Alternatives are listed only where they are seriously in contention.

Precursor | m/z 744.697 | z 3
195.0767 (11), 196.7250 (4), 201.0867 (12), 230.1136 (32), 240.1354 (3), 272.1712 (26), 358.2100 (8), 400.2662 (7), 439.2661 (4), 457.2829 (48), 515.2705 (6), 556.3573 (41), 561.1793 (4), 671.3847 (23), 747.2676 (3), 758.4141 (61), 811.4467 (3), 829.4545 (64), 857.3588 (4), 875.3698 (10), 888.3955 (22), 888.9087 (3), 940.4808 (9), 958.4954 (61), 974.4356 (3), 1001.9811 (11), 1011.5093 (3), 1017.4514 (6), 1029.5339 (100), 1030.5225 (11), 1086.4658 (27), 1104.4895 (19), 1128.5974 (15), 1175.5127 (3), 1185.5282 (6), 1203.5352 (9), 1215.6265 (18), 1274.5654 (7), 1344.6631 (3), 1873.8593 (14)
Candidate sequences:
#1 TQKVSNDDESVAEASDVGKPR: very high
Mods: none; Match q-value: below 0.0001; Measured neutral mass: 2231.069 Da; Order not fixed by the main ion series: T1-Q2, S5-D8, V17-G18, P20-R21
Fragment ions: AE internal (201.0867), b2 (230.1136), y2 (272.1712), b3 (358.2100), y3 (400.2662), b4-H2O (439.2661), b4 (457.2829), y10++ (515.2705), y5 (556.3573), y6 (671.3847), y7 (758.4141), y8-H2O (811.4467), y8 (829.4545), b8 (888.3955), y9-H2O (940.4808), y9 (958.4954), y19++ (1001.9811), y10-H2O (1011.5093), b9 (1017.4514), y10 (1029.5339), b10-H2O (1086.4658), b10 (1104.4895), y11 (1128.5974), b11-H2O (1185.5282), b11 (1203.5352), y12 (1215.6265), b12 (1274.5654), y13 (1344.6631)

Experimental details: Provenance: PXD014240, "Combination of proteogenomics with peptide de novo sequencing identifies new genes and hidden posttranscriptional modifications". Sampled organism(s): Sordaria macrospora. Proteins were cut into peptides with trypsin.